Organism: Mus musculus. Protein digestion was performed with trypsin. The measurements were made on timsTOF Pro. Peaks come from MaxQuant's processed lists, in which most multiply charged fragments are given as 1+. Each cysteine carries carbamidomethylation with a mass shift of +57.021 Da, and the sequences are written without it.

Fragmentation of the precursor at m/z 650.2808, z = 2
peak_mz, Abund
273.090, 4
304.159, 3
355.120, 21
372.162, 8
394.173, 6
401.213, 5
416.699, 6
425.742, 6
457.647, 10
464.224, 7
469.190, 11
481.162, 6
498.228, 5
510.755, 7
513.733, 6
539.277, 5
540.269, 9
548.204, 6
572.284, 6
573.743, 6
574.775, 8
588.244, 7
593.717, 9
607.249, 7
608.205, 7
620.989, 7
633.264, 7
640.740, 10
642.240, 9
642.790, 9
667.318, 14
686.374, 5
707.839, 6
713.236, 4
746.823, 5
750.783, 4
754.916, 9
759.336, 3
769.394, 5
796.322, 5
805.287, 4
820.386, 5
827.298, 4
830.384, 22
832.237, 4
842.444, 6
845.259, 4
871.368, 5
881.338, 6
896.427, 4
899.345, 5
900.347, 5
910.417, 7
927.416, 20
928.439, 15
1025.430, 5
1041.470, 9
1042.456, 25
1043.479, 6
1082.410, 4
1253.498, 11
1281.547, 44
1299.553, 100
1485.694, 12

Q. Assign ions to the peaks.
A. y(2) at 304.159, b(3)-H2O at 355.120, y(3) at 401.213, y(7)^2+ at 464.224, b(5) at 633.264, y(5) at 667.318, y(6) at 830.384, b(7)-H2O at 881.338, b(7) at 899.345, b(7) isotope at 900.347, y(7)-NH3 at 910.417, y(7) at 927.416, y(8)-NH3 at 1025.430, y(8) at 1042.456, prec at 1299.553

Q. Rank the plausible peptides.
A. {"EQDPYEHPER": 0.99}

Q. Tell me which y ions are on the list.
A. y2, y3, y5, y6, y7 and y8.

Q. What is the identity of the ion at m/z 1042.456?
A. You are looking at y(8) at m/z 1042.456, which corresponds to the last 8 residues (DPYEHPER), charge 1+.

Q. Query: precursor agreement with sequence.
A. The calculated m/z is 650.2836, so the error is -4.4 ppm.

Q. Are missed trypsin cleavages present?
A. No.